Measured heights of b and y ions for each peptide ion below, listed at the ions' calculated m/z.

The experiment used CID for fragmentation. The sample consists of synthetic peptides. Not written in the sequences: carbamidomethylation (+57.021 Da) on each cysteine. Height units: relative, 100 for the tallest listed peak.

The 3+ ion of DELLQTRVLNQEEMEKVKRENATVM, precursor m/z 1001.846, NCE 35
948.493 [100] = y8
1028.523 [95] = b17^2+
1068.605 [85] = b9
1047.562 [78] = y9
820.398 [73] = y7
1235.142 [54] = b20^2+
1092.570 [50] = b18^2+
1182.648 [48] = b10
914.941 [48] = b15^2+
1175.656 [46] = y10
1439.749 [45] = b12
856.452 [44] = b7
955.521 [40] = b8
1568.792 [40] = b13
1170.621 [37] = b19^2+
1828.875 [31] = b15
1327.682 [29] = b22^2+
718.373 [29] = y12^2+
1310.706 [29] = b11
1304.699 [27] = y11
968.467 [24] = y16^2+
782.895 [23] = y13^2+
358.161 [23] = b3
1267.147 [21] = y21^2+
588.332 [19] = y10^2+
1292.163 [18] = b21^2+
1203.117 [17] = y20^2+
850.420 [17] = b14^2+
1323.689 [17] = y22^2+
1152.594 [16] = y19^2+
784.899 [15] = b13^2+
1699.832 [15] = b14
471.245 [15] = b4
700.351 [15] = b6
911.445 [15] = y15^2+
720.378 [14] = b12^2+
847.416 [14] = y14^2+
1435.740 [13] = y12
652.853 [11] = y11^2+
655.857 [11] = b11^2+
599.304 [10] = b5
1074.543 [9] = y18^2+
1025.009 [7] = y17^2+
1564.782 [6] = y13
1378.206 [5] = b23^2+
1427.740 [5] = b24^2+
1380.231 [4] = y23^2+
664.297 [4] = y6
535.254 [4] = y5
524.284 [3] = y9^2+
1956.969 [3] = b16
421.212 [3] = y4
478.264 [3] = b8^2+
1693.825 [2] = y14
350.174 [2] = y3
1935.926 [1] = y16
1821.883 [1] = y15
1444.752 [1] = y24^2+

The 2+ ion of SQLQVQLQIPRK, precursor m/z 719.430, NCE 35
400.267 [100] = y3
882.552 [63] = y7
513.351 [45] = y4
981.620 [43] = y8
754.493 [39] = y6
611.885 [38] = y10^2+
1038.594 [36] = b9
641.409 [36] = y5
1109.679 [22] = y9
556.309 [22] = b5
925.510 [15] = b8
797.452 [13] = b7
1222.763 [12] = y10
555.343 [12] = y9^2+
684.367 [9] = b6
329.182 [9] = b3
216.098 [9] = b2
457.241 [8] = b4
675.914 [6] = y11^2+
646.378 [4] = b11^2+
1291.748 [4] = b11
303.214 [3] = y2
491.314 [2] = y8^2+
1135.647 [1] = b10

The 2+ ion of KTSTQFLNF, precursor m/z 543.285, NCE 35
460.745 [100] = b8^2+
920.484 [73] = b8
806.441 [36] = b7
166.086 [29] = y1
280.129 [22] = y2
856.420 [21] = y7
403.724 [11] = b7^2+
693.357 [9] = b6
668.340 [8] = y5
393.213 [7] = y3
418.230 [5] = b4
769.388 [5] = y6
230.150 [3] = b2
317.182 [2] = b3
347.182 [2] = b6^2+
957.468 [1] = y8

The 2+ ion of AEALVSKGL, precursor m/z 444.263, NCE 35
503.319 [100] = y5
687.440 [93] = y7
404.250 [69] = y4
201.087 [51] = b2
385.208 [50] = b4
484.277 [43] = b5
272.124 [42] = b3
616.403 [40] = y6
699.404 [27] = b7
756.425 [21] = b8
189.123 [16] = y2
317.218 [11] = y3
571.309 [9] = b6
344.224 [6] = y7^2+
378.716 [5] = b8^2+
132.102 [3] = y1
408.745 [2] = y8^2+
350.205 [2] = b7^2+
308.705 [1] = y6^2+
816.483 [1] = y8
252.163 [1] = y5^2+

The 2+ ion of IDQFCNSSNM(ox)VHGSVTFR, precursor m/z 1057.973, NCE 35
666.357 [100] = y6
803.416 [99] = y7
943.917 [80] = y16^2+
1449.589 [44] = b12
1049.520 [40] = y9
423.235 [23] = y3
902.484 [21] = y8
1451.670 [18] = y13
1250.595 [17] = y11
1337.627 [17] = y12
1001.431 [17] = y17^2+
806.354 [14] = y14^2+
609.336 [14] = y5
1692.710 [14] = b15
1163.563 [14] = y10
1213.461 [11] = b10
879.888 [10] = y15^2+
1312.530 [10] = b11
522.303 [9] = y4
1611.700 [9] = y14
1940.827 [7] = b17
1506.610 [7] = b13
1593.642 [7] = b14
952.383 [6] = b8
778.319 [6] = b6
504.245 [5] = b4
669.317 [4] = y12^2+
322.187 [4] = y2
865.351 [4] = b7
357.177 [4] = b3
726.338 [3] = y13^2+
1066.426 [3] = b9
897.383 [3] = b16^2+
664.276 [2] = b5
1758.769 [2] = y15
1793.758 [1] = b16
725.298 [1] = b12^2+
525.263 [1] = y9^2+
582.285 [1] = y10^2+

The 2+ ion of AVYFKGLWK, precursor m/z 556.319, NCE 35
471.266 [100] = y7^2+
941.524 [38] = y7
778.461 [26] = y6
503.298 [17] = y4
631.393 [16] = y5
779.445 [13] = b7
520.800 [9] = y8^2+
334.176 [7] = b3
965.524 [6] = b8
333.192 [5] = y2
171.113 [3] = b2
609.340 [2] = b5
481.245 [2] = b4
446.276 [2] = y3
316.200 [1] = y5^2+
389.734 [1] = y6^2+
390.226 [1] = b7^2+
666.361 [1] = b6
483.266 [1] = b8^2+
1040.593 [1] = y8
252.152 [1] = y4^2+
305.173 [1] = b5^2+

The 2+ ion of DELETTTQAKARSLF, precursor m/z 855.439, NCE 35
593.341 [100] = y5
797.925 [92] = y14^2+
733.404 [89] = y13^2+
792.473 [84] = y7
1021.579 [83] = y9
1223.674 [71] = y11
1122.627 [69] = y10
721.436 [67] = y6
772.899 [61] = b14^2+
920.531 [51] = y8
672.841 [50] = b12^2+
522.303 [44] = y4
612.341 [39] = y11^2+
676.862 [35] = y12^2+
716.357 [29] = b13^2+
1188.574 [29] = b11
989.442 [25] = b9
1352.717 [23] = y12
487.203 [20] = b4
358.161 [17] = b3
588.251 [14] = b5
511.293 [10] = y9^2+
689.299 [9] = b6
561.817 [9] = y10^2+
245.077 [9] = b2
918.405 [8] = b8
790.346 [7] = b7
1344.675 [5] = b12
1117.537 [4] = b10
1465.801 [2] = y13
460.769 [2] = y8^2+
559.272 [2] = b10^2+
366.202 [1] = y3
1431.707 [1] = b13
279.170 [1] = y2
1544.792 [1] = b14

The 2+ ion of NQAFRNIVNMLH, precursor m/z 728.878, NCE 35
1301.678 [100] = b11
943.511 [26] = b8
529.281 [24] = b9^2+
1188.594 [23] = b10
671.856 [20] = y11^2+
594.801 [20] = b10^2+
461.214 [14] = b4
1057.554 [14] = b9
613.313 [11] = y5
514.244 [11] = y4
844.442 [10] = b7
651.343 [8] = b11^2+
269.161 [7] = y2
607.827 [6] = y10^2+
572.308 [5] = y9^2+
996.541 [4] = y8
400.201 [4] = y3
617.315 [4] = b5
1143.609 [4] = y9
840.440 [3] = y7
1214.646 [3] = y10
314.146 [3] = b3
243.109 [3] = b2
472.259 [2] = b8^2+
422.725 [1] = b7^2+
731.358 [1] = b6
1342.705 [1] = y11
366.183 [1] = b6^2+